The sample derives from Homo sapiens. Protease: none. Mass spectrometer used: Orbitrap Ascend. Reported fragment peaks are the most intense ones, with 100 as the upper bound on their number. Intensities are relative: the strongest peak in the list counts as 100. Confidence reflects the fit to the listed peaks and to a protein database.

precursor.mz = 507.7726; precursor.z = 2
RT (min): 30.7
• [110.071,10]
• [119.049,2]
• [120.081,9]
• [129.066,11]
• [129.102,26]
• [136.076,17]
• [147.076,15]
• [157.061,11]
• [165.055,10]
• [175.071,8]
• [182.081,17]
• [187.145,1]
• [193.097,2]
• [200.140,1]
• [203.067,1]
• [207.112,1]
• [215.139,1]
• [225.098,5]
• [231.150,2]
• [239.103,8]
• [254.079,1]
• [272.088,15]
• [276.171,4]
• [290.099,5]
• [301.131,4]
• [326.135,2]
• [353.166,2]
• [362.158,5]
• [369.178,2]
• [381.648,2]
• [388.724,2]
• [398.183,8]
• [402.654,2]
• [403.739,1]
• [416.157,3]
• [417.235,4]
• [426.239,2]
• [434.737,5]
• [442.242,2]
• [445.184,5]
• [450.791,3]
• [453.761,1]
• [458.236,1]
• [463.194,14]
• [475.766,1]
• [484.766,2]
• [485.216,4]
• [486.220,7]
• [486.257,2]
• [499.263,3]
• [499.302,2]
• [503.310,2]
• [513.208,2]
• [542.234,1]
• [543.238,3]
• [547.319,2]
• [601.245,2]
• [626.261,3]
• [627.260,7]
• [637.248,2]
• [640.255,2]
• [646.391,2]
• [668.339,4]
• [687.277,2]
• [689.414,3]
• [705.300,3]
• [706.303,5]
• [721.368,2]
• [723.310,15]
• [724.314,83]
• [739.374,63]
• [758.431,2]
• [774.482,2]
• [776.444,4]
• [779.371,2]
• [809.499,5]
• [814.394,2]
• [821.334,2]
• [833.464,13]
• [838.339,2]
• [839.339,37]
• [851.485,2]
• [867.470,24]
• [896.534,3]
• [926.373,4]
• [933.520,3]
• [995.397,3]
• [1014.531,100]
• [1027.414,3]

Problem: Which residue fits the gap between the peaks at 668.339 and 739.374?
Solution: A difference of 71.035 is observed; it matches alanine (A), residue mass 71.037.

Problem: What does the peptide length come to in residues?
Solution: Its length is 9 residues.

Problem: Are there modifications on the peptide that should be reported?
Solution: None.

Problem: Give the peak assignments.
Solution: 182.081: y1 | 239.103: y2 | 326.135: y3 | 668.339: y6 | 739.374: y7 | 867.470: y8 | 276.171: b2 | 503.310: b4 | 689.414: b6 | 776.444: b7 | 388.724: b7^2 | 833.464: b8 | 417.235: b8^2 | 721.368: y7-18 | 758.431: b7-18 | 499.263: precursor-17^2 | 120.081: immonium F | 136.076: immonium Y

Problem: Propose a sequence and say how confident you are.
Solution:
- FKARVSSGY 0.99
Further peaks fit a co-eluting peptide: SSDPYHSGY, 2+, precursor 506.70. Ions: 175.071: b2 | 290.099: b3 | 463.194: y4 | 626.261: y5 | 687.277: b6 | 723.310: y6 | 838.339: y7